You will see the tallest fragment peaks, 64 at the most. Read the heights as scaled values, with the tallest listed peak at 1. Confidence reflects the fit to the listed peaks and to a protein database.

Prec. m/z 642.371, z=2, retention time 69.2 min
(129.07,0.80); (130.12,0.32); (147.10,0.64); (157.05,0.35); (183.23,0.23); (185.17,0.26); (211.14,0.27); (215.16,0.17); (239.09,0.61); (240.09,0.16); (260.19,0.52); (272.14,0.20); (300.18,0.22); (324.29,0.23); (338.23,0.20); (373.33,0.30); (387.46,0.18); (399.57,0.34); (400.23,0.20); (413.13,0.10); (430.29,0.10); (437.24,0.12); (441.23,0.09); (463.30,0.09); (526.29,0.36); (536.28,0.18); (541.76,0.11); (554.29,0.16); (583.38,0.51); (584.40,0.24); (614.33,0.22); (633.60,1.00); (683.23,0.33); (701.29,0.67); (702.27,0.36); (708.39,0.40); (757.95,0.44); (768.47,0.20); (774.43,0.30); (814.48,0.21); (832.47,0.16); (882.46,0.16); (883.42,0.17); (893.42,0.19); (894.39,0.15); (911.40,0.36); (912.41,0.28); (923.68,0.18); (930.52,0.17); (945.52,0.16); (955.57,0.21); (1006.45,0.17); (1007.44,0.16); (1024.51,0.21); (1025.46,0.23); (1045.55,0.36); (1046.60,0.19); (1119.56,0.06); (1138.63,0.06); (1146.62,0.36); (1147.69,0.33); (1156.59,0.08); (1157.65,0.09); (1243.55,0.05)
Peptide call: HTDSLFPILLK - very high
Theoretical neutral mass: 1282.7285 Da | Explained intensity: 53% | Bond coverage: 9 of 10 | Neutral mass: 1282.727 Da | Residues whose order the peaks leave open: P7-I8
Interpreted peaks:
(129.07,0.80) y1-H2O; (130.12,0.32) ?; (147.10,0.64) y1; (157.05,0.35) ?; (183.23,0.23) ?; (185.17,0.26) ?; (211.14,0.27) a2; (215.16,0.17) ?; (239.09,0.61) b2; (240.09,0.16) ?; (260.19,0.52) y2; (272.14,0.20) ?; (300.18,0.22) ?; (324.29,0.23) ?; (338.23,0.20) ?; (373.33,0.30) y3; (387.46,0.18) ?; (399.57,0.34) ?; (400.23,0.20) ?; (413.13,0.10) a4; (430.29,0.10) ?; (437.24,0.12) ?; (441.23,0.09) b4; (463.30,0.09) ?; (526.29,0.36) ?; (536.28,0.18) b5-H2O; (541.76,0.11) ?; (554.29,0.16) b5; (583.38,0.51) y5; (584.40,0.24) y5 iso1; (614.33,0.22) ?; (633.60,1.00) precursor-H2O 2+; (683.23,0.33) ?; (701.29,0.67) b6; (702.27,0.36) b6 iso1; (708.39,0.40) ?; (757.95,0.44) ?; (768.47,0.20) ?; (774.43,0.30) ?; (814.48,0.21) ?; (832.47,0.16) ?; (882.46,0.16) ?; (883.42,0.17) a8; (893.42,0.19) b8-H2O; (894.39,0.15) ?; (911.40,0.36) b8; (912.41,0.28) ?; (923.68,0.18) ?; (930.52,0.17) y8; (945.52,0.16) ?; (955.57,0.21) ?; (1006.45,0.17) b9-H2O; (1007.44,0.16) ?; (1024.51,0.21) b9; (1025.46,0.23) ?; (1045.55,0.36) y9; (1046.60,0.19) y9 iso1; (1119.56,0.06) b10-H2O; (1138.63,0.06) ?; (1146.62,0.36) y10; (1147.69,0.33) y10 iso1; (1156.59,0.08) ?; (1157.65,0.09) ?; (1243.55,0.05) ?

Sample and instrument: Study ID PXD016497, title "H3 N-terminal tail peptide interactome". The sample was taken from Xenopus laevis. Protein cleavage by trypsin. These are HCD spectra acquired on Orbitrap Fusion. Fragment tolerance: 0.5 m/z.